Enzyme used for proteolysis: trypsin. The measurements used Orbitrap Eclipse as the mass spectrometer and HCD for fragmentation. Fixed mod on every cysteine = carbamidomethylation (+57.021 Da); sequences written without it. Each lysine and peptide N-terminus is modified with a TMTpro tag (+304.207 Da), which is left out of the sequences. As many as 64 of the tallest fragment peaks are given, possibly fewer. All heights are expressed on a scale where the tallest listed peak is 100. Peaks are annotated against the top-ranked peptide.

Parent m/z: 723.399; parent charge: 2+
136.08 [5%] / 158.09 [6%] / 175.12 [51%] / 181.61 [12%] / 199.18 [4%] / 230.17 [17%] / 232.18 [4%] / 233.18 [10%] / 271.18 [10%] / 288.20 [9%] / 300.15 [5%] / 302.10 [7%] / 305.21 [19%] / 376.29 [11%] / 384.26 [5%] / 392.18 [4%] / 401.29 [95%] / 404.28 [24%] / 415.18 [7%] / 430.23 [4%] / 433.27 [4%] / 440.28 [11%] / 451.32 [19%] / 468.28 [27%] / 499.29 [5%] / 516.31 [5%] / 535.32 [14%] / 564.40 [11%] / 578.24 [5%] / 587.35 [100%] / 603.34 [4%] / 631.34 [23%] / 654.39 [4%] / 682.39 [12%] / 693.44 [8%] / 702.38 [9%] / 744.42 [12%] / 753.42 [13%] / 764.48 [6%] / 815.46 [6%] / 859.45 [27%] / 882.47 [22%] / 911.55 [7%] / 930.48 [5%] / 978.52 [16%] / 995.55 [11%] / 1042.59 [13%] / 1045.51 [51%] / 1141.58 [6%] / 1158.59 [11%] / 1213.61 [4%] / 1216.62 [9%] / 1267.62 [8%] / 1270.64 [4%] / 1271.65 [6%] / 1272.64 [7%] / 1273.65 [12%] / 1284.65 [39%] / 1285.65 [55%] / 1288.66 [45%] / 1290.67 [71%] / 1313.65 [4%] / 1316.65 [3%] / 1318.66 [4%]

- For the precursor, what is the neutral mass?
  First m/z − 1.00728, then × 2: 1444.783 Da.

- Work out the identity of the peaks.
  136.08	imm Y
158.09	y1-NH3
175.12	y1
271.18	y2-NH3
288.20	y2
300.15	internal IDA
302.10	internal DAD
305.21	cleaved tag
384.26	y3-NH3
392.18	internal YID
401.29	y3
415.18	internal IDAD
440.28	a1
468.28	b1
499.29	y4-NH3
516.31	y4
587.35	y5
603.34	a2
631.34	b2
702.38	y6
744.42	b3
815.46	y7
859.45	b4
930.48	b5
978.52	y8
1045.51	b6
1158.59	b7

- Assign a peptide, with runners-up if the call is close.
  * YYIDADLLR (prob. 0.99)

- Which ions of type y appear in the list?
  y1, y2, y3, y4, y5, y6, y7 and y8.

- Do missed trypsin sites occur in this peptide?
  Zero.